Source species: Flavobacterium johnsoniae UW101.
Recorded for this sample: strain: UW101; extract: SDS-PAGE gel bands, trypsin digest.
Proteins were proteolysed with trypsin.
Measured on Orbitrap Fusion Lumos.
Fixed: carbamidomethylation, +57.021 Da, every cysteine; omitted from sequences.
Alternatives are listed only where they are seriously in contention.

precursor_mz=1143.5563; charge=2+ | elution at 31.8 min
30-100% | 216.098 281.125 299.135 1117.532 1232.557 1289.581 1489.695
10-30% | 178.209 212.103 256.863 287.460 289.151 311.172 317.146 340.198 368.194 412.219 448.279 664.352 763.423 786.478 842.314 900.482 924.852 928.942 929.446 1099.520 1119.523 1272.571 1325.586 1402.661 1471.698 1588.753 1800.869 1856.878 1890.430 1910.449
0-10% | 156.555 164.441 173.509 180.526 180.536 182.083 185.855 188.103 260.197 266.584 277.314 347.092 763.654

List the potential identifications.
NTTIGPNVSIGN[Deamidated]GCHVTDSTIK
Conf.: almost certain

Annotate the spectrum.
a(2): 188.103
int(PN): 212.103
b(2): 216.098
y(2): 260.197
a(3): 289.151
b(3)-H2O: 299.135
int(PNV): 311.172
b(3): 317.146
int(GPNV): 368.194
b(4)-H2O: 412.219
y(4): 448.279
y(6): 664.352
y(7): 763.423
y(8): 900.482
y(18)++: 928.942
y(18)++ 13C: 929.446
y(10)-H2O: 1099.520
y(10): 1117.532
y(11): 1232.557
y(12): 1289.581
y(13): 1402.661
y(14)-H2O: 1471.698
y(14): 1489.695
y(15): 1588.753
y(18): 1856.878

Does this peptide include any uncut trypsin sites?
None present.

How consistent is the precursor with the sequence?
The mass error is +1.0 ppm, as the calculated m/z is 1143.5552.

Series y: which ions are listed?
y2, y4, y6, y7, y8, y10, y11, y12, y13, y14, y15 and y18.